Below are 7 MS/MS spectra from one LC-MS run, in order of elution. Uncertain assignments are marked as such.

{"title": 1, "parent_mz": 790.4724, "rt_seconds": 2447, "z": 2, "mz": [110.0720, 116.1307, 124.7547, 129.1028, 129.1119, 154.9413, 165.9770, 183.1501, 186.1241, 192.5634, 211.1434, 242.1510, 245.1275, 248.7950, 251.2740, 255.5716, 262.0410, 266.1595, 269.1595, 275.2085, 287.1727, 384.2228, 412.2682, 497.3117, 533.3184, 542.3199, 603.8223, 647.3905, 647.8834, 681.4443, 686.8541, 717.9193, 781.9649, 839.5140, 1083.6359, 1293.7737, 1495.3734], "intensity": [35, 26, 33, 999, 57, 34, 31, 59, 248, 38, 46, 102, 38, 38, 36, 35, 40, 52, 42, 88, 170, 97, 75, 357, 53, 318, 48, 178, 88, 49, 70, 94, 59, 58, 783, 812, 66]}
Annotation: imm H = 110.0720, y1-H2O = 129.1028, internal PL-CO = 183.1501, internal GK = 186.1241, internal PL = 211.1434, internal PF = 245.1275, b3-H2O = 269.1595, y2 = 275.2085, b3 = 287.1727, b4 = 384.2228, y3 = 412.2682, b5 = 497.3117, y10-H2O 2+ = 533.3184, y10 2+ = 542.3199, y12 2+ = 647.3905, y6 = 681.4443, precursor-NH3 2+ = 781.9649, y8 = 839.5140, y10 = 1083.6359, y12 = 1293.7737
First choice: TGKPLPFGTLGVHKK (prob. 0.99)
Bond coverage: 7 of 14 | Protein: DNA ligase 3 (LIG3, P49916) | Taxon: Homo sapiens | Order taken from the database: T1-K3, P6-F7, G8-T9, L10-V12

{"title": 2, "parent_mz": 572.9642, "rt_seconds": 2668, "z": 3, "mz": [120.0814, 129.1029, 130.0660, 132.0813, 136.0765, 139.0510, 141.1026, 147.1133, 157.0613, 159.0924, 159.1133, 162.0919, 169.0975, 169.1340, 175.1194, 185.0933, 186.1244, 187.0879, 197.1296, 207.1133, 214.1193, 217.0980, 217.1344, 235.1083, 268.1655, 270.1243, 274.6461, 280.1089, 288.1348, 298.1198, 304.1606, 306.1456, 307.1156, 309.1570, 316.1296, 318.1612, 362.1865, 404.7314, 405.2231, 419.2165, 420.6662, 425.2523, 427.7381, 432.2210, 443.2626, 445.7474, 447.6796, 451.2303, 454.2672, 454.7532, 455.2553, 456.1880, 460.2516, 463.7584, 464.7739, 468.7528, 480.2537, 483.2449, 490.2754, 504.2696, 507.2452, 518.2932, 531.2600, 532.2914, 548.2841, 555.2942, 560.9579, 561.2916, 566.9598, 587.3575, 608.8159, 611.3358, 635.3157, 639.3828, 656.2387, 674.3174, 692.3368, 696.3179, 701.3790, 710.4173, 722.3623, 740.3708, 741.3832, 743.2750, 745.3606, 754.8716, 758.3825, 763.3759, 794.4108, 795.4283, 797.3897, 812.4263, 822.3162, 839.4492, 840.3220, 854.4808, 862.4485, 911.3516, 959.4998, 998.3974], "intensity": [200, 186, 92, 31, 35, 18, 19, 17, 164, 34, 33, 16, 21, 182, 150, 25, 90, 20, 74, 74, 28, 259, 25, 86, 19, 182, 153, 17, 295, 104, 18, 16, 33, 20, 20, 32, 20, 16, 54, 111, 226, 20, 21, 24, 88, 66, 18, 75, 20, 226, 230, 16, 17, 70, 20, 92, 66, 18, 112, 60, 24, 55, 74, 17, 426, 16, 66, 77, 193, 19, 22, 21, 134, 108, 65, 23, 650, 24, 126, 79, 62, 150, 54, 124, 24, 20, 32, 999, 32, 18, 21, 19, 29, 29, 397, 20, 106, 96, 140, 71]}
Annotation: imm F = 120.0814, imm W = 159.0924, internal PV-CO = 169.1340, y1 = 175.1194, internal SP = 185.0933, internal GK = 186.1244, internal PV = 197.1296, internal PVA = 268.1655, y4 2+ = 274.6461, a2 = 288.1348, b2-H2O = 298.1198, y2 = 304.1606, y5-H2O 2+ = 309.1570, b2 = 316.1296, y5 2+ = 318.1612, b7-H2O 2+ = 419.2165, internal GKKE = 443.2626, y3 = 451.2303, internal KEPV = 454.2672, b8-H2O 2+ = 468.7528, y9 2+ = 480.2537, b9-H2O 2+ = 504.2696, y4-NH3 = 531.2600, y4 = 548.2841, precursor-H2O 3+ = 566.9598, y11 2+ = 608.8159, b5-H2O = 611.3358, y5 = 635.3157, y6 = 692.3368, y13 2+ = 701.3790, b6-H2O = 740.3708, y7-H2O = 745.3606, b6 = 758.3825, y7 = 763.3759, y14 2+ = 794.4108, y8 = 862.4485, y9 = 959.4998
First choice: EWGKKEPVAGSPFER (prob. 0.99)
Bond coverage: 12 of 14 | Protein: Hypermethylated in cancer 2 protein (HIC2, Q96JB3) | Taxon: Homo sapiens | Order taken from the database: G3-K4, K5-E6

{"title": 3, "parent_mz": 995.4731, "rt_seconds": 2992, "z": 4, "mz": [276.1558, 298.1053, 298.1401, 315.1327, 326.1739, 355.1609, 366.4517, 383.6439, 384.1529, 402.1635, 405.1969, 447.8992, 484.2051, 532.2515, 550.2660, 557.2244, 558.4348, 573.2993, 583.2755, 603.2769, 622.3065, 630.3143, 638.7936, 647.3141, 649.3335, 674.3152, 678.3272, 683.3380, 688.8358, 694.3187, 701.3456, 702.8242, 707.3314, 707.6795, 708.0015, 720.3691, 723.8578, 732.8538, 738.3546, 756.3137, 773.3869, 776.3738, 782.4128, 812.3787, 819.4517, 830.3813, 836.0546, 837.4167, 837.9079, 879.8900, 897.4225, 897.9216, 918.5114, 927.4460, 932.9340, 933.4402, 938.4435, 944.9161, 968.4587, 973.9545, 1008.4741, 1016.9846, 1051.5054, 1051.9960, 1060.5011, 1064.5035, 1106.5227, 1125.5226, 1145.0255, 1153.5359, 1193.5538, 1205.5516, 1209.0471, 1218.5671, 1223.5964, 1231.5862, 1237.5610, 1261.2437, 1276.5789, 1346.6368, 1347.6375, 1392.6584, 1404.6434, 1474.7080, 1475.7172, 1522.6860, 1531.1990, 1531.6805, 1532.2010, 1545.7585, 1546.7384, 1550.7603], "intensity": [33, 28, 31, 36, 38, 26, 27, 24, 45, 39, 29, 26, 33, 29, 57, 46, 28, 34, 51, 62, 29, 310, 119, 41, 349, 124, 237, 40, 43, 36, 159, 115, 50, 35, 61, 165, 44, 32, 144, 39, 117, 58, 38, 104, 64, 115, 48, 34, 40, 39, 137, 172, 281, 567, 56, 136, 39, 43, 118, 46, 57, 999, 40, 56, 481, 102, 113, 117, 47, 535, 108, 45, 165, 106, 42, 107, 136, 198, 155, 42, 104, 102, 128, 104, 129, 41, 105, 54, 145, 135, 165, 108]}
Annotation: y2 = 276.1558, internal PEA = 298.1401, internal N[Deamidated]QA = 315.1327, internal PVE = 326.1739, internal PQE = 355.1609, internal SN[Deamidated]QA = 402.1635, y3 = 405.1969, internal PQEE = 484.2051, internal PVESH = 550.2660, internal PESN[Deamidated]Q = 557.2244, y5 = 630.3143, internal PVESHV = 649.3335, y19 3+ = 678.3272, y6-H2O = 683.3380, y6 = 701.3456, y20 3+ = 707.3314, y13-H2O 2+ = 738.3546, b15 2+ = 773.3869, y7-H2O = 812.3787, b8 = 819.4517, y7 = 830.3813, b16 2+ = 837.4167, y16 2+ = 897.4225, y16 2+ isotope = 897.9216, b9 = 918.5114, y8 = 927.4460, y17 2+ = 932.9340, y18 2+ = 968.4587, b19 2+ = 973.9545, y19-NH3 2+ = 1008.4741, y19 2+ = 1016.9846, y20-H2O 2+ = 1051.5054, y20-NH3 2+ = 1051.9960, y20 2+ = 1060.5011, y9 = 1064.5035, y22-NH3 2+ = 1145.0255, y22 2+ = 1153.5359, y23-NH3 2+ = 1209.0471, b13 = 1346.6368, y12 = 1392.6584, b14 = 1474.7080, y13-H2O = 1475.7172, y29-NH3 2+ = 1522.6860, y29 2+ = 1531.1990, b15 = 1545.7585, y14 = 1550.7603
First choice: VVAPVESHVPESN[Deamidated]QAQGESPAANEGTTVQHPEAPQEEK (prob. 0.65) or VVAPVESHVPESNQ[Deamidated]AQGESPAANEGTTVQHPEAPQEEK (prob. 0.30)
Protein: Msx2-interacting protein (SPEN, Q96T58) | Taxon: Homo sapiens

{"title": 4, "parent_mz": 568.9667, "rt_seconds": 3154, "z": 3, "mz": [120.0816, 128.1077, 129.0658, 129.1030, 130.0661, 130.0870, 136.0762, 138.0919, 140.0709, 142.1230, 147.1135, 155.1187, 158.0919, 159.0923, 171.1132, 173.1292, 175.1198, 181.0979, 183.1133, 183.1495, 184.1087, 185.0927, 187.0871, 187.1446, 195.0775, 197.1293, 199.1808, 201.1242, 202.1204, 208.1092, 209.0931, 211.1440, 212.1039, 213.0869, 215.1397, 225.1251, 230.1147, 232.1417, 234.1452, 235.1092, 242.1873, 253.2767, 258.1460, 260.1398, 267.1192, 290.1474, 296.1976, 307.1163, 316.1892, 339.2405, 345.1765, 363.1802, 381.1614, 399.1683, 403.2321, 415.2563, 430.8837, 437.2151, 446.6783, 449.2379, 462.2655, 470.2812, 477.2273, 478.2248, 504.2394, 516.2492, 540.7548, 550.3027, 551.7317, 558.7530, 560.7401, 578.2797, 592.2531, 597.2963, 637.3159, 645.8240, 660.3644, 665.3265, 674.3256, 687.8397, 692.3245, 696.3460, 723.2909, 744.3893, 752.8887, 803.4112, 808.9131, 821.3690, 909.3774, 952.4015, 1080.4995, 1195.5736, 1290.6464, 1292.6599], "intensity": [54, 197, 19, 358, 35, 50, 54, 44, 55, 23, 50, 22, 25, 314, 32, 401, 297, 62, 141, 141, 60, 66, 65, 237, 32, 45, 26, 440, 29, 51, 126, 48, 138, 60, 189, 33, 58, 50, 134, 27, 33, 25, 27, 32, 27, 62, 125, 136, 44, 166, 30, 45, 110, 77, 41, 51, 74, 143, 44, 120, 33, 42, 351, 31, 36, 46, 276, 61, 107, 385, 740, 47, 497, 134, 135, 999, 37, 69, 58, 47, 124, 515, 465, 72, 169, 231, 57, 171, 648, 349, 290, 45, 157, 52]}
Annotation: y1-H2O = 129.1030, y1-NH3 = 130.0870, y1 = 147.1135, a2 = 173.1292, b2-H2O = 183.1133, b2 = 201.1242, y4 2+ = 225.1251, y2 = 234.1452, b3-H2O = 296.1976, internal TLT = 316.1892, internal PLK = 339.2405, y3-NH3 = 345.1765, b4 = 415.2563, y4 = 449.2379, internal PLKM = 470.2812, y9 2+ = 540.7548, y5 = 578.2797, y10 2+ = 597.2963, y11-NH3 2+ = 637.3159, y11 2+ = 645.8240, y12-NH3 2+ = 687.8397, y6 = 692.3245, y12 2+ = 696.3460, y13 2+ = 752.8887, y14 2+ = 803.4112, y7 = 821.3690, y8 = 952.4015, y9 = 1080.4995, y11 = 1290.6464
First choice: VTLTPLKMENESQSK (prob. 0.99)
Bond coverage: 13 of 14 | Protein: Histone-lysine N-methyltransferase 2A (KMT2A, Q03164) | Taxon: Homo sapiens | Order taken from the database: S12-Q13

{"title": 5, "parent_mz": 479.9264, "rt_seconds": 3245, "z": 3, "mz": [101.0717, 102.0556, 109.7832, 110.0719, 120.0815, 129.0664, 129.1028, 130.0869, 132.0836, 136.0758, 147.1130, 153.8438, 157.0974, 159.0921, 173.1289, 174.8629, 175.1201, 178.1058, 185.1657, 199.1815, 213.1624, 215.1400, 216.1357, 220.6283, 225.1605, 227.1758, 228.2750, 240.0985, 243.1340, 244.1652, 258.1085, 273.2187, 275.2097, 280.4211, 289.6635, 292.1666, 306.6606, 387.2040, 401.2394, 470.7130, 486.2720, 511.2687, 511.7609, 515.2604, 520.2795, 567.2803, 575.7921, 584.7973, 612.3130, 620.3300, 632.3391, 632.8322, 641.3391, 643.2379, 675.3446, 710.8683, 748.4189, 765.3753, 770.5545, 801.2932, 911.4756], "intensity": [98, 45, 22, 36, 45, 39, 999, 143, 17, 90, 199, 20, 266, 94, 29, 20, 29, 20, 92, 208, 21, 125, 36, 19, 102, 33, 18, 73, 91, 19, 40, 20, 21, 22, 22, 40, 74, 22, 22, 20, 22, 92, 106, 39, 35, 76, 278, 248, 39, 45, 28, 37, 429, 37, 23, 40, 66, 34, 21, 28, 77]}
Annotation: imm Q = 101.0717, imm E = 102.0556, a1 = 129.1028, y1-NH3 = 130.0869, imm Y = 136.0758, y1 = 147.1130, b1 = 157.0974, internal LE-CO = 215.1400, internal SK = 216.1357, internal EQ-H2O = 240.0985, internal LE = 243.1340, internal EQ = 258.1085, y2 = 275.2097, internal YK = 292.1666, y8-H2O 2+ = 511.2687, y8-NH3 2+ = 511.7609, y8 2+ = 520.2795, y9-H2O 2+ = 575.7921, y9 2+ = 584.7973, y5 = 620.3300, y10-H2O 2+ = 632.3391, y10-NH3 2+ = 632.8322, y10 2+ = 641.3391, y6 = 748.4189, y7 = 911.4756
First choice: [Carbamyl]-LLEQYKEESKK (prob. 0.99)
Bond coverage: 8 of 10 | Protein: Heterogeneous nuclear ribonucleoprotein U (HNRNPU, Q00839) | Taxon: Homo sapiens | Order taken from the database: E7-S9

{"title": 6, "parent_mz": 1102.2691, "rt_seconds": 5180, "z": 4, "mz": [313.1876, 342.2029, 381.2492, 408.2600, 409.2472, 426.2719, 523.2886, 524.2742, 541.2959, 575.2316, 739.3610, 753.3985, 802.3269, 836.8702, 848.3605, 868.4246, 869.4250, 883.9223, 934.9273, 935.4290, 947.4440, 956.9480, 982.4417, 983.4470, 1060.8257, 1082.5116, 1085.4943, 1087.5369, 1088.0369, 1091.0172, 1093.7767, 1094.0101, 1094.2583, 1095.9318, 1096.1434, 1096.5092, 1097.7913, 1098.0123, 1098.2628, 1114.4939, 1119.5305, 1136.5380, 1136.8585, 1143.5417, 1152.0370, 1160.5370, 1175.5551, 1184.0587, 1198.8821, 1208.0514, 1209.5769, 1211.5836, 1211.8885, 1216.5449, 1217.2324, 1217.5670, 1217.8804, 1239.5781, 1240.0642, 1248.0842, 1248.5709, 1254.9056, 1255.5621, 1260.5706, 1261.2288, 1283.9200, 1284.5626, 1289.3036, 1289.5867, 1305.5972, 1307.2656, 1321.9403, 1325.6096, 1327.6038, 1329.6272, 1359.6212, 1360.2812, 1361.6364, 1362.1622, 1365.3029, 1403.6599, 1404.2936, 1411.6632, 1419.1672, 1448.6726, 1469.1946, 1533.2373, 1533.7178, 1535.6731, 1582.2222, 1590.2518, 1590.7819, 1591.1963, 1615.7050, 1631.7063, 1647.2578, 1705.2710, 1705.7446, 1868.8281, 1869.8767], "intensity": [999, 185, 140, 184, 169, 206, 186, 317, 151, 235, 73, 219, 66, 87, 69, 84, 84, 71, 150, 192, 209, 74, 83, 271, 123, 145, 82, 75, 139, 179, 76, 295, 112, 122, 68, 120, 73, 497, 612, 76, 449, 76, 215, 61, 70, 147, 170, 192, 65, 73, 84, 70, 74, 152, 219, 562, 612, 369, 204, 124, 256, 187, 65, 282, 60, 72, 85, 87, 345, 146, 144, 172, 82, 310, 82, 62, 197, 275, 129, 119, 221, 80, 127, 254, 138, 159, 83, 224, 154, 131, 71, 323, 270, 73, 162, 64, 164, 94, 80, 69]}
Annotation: b3 = 313.1876, internal LLD = 342.2029, b4-H2O = 408.2600, b4-NH3 = 409.2472, b4 = 426.2719, b5-H2O = 523.2886, b5-NH3 = 524.2742, b5 = 541.2959, b7-H2O = 739.3610, y6 = 753.3985, y14 2+ = 836.8702, y7 = 868.4246, y7 isotope = 869.4250, y16 2+ = 934.9273, y16 2+ isotope = 935.4290, b10-NH3 = 982.4417, y8 = 983.4470, y19-NH3 2+ = 1082.5116, y20-CH4SO 2+ = 1087.5369, y20-CH4SO 2+ isotope = 1088.0369, y19 2+ = 1091.0172, b11-H2O = 1096.5092, precursor-NH3 4+ = 1098.0123, precursor-NH3 4+ isotope = 1098.2628, b11 = 1114.4939, y20 2+ = 1119.5305, y30 3+ = 1136.5380, y21-NH3 2+ = 1175.5551, y21 2+ = 1184.0587, b12-H2O = 1209.5769, y33 3+ = 1217.2324, y33 3+ isotope = 1217.5670, y22-NH3 2+ = 1239.5781, y22 2+ = 1248.0842, y10 = 1260.5706, b13-NH3 = 1325.6096, y36 3+ = 1327.6038, y24 2+ = 1361.6364, y37 3+ = 1365.3029, y25 2+ = 1419.1672, y13 = 1535.6731, y28 2+ = 1590.2518, y16 = 1868.8281
First choice: QALLDSEGNADIDQVDNLQEGPSKPVHSSTNYDDAM[Oxidation]QFLK (prob. 0.99)
Bond coverage: 20 of 39 | Protein: Zinc finger protein 148 (ZNF148, Q9UQR1) | Taxon: Homo sapiens | Order taken from the database: Q1-L3, S6-E7, G8-A10, D13-V15, N17-L18, P22-K24, P25-V26, S28-T30, N31-Y32, A35-K40

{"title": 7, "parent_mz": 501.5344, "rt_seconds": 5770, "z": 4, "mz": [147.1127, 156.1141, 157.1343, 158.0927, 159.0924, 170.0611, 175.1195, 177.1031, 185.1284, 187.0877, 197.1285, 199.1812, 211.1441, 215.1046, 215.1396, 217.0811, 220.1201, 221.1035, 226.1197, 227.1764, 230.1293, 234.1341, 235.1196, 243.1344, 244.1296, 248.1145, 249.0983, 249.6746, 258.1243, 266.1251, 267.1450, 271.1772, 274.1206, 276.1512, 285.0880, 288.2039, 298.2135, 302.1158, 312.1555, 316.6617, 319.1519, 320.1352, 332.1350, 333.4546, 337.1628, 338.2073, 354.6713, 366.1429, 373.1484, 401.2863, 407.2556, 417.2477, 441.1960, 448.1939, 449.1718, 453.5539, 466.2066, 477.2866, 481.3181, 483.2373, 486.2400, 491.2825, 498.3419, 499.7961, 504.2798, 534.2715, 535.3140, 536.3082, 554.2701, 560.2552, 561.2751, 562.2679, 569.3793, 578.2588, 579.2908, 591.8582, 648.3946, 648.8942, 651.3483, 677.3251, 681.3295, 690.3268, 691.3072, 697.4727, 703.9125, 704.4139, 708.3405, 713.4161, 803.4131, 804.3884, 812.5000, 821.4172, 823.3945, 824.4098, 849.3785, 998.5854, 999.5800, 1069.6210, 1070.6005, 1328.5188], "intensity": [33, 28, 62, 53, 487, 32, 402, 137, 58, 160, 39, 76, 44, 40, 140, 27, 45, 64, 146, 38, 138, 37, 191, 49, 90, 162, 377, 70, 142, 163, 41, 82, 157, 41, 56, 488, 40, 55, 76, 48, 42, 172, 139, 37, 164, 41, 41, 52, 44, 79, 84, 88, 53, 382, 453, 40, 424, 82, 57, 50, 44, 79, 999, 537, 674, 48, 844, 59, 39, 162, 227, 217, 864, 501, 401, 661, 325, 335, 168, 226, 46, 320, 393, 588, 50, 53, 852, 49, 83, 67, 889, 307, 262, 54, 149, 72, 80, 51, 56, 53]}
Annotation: internal LA-CO = 157.1343, y1-NH3 = 158.0927, imm W = 159.0924, y1 = 175.1195, internal LA = 185.1284, internal IL-CO = 199.1812, internal PI = 211.1441, internal EI-CO = 215.1396, internal IL = 227.1764, internal AW-CO = 230.1293, internal EI = 243.1344, internal DK = 244.1296, b2-H2O = 248.1145, b2-NH3 = 249.0983, y4 2+ = 249.6746, internal AW = 258.1243, b2 = 266.1251, y2-NH3 = 271.1772, internal WD-CO = 274.1206, y2 = 288.2039, internal ILA = 298.2135, internal WD = 302.1158, b3-H2O = 319.1519, b3-NH3 = 320.1352, b3 = 337.1628, b6 2+ = 354.6713, y3 = 401.2863, b4-H2O = 448.1939, b4 = 466.2066, y4-NH3 = 481.3181, internal LAWD = 486.2400, y8-NH3 2+ = 491.2825, y4 = 498.3419, y8 2+ = 499.7961, y9 2+ = 535.3140, b5-H2O = 561.2751, b5-NH3 = 562.2679, y5 = 569.3793, b5 = 579.2908, y10 2+ = 591.8582, y11 2+ = 648.3946, y11 2+ isotope = 648.8942, b6-H2O = 690.3268, b6-NH3 = 691.3072, y6 = 697.4727, y12-H2O 2+ = 703.9125, y12-NH3 2+ = 704.4139, b6 = 708.3405, b7-H2O = 803.4131, b7-NH3 = 804.3884, y7 = 812.5000, b7 = 821.4172, y8 = 998.5854, y8 isotope = 999.5800, y9 = 1069.6210
First choice: QHAEIEILAWDKAPILR (prob. 0.99)
Bond coverage: 15 of 16 | Protein: Mediator of DNA damage checkpoint protein 1 (MDC1, Q14676) | Taxon: Homo sapiens | Order taken from the database: Q1-H2

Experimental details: Origin (species): Homo sapiens. Recorded for this sample: treatment: SP1 motif DNA; method: label-free; reduction/alkylation: TCEP and MMTS. Protease: trypsin. The data were collected using HCD fragmentation.